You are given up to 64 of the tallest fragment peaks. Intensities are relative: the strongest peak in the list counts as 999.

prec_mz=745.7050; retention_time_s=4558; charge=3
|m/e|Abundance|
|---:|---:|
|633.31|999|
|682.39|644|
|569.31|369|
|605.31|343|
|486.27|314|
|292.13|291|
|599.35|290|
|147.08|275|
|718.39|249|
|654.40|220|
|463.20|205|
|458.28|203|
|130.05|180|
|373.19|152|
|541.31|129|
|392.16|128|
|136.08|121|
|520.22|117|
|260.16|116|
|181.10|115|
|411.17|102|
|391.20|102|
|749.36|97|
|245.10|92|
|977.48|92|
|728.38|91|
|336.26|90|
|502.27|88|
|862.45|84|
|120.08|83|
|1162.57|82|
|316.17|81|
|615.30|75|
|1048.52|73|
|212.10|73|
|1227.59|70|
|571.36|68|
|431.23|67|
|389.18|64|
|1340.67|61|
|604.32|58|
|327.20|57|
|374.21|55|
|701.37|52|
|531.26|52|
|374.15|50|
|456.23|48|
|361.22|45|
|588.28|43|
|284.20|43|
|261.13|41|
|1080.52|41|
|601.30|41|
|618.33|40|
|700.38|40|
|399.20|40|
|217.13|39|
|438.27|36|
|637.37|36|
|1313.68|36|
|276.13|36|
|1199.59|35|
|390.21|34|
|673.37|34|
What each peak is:
y1+ +Q: 147.08
y2+ +I: 260.16
y7+: 862.45
y8+ +D: 977.48
y9+ +A: 1048.52
y10+ +N: 1162.57
b2+ +YQ: 292.13
b3+ +V: 391.20
b5+ +LN: 618.33
b6+ +M: 749.36
y1-NH3+: 130.05
b3-H2O+: 373.19
b4-H2O+: 486.27
b5-NH3+: 601.30
internal VLN: 327.20
internal LNMP: 456.23
F immonium: 120.08
Y immonium: 136.08
Match: YQVLNMPNLNADQRNGFIQ
Probability: 99%
PTMs: none
Chemical formula: C97H151N29O30S
Mass error: +1.3 ppm
Protein: Immunoglobulin G-binding protein A (spa, P38507)
Taxon: Staphylococcus aureus
Measured neutral mass: 2234.093 Da
Order taken from the database: Y1-Q2, L4-N5, P7-L9, Q13-F17

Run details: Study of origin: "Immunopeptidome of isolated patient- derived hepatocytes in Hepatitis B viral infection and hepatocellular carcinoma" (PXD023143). Sampled organism(s): Homo sapiens. The sample: extract: HLA-I bound peptides (immunoprecipitation). Protease treatment was omitted before the peptides were measured. Spectra were recorded on Orbitrap Fusion Lumos using HCD fragmentation.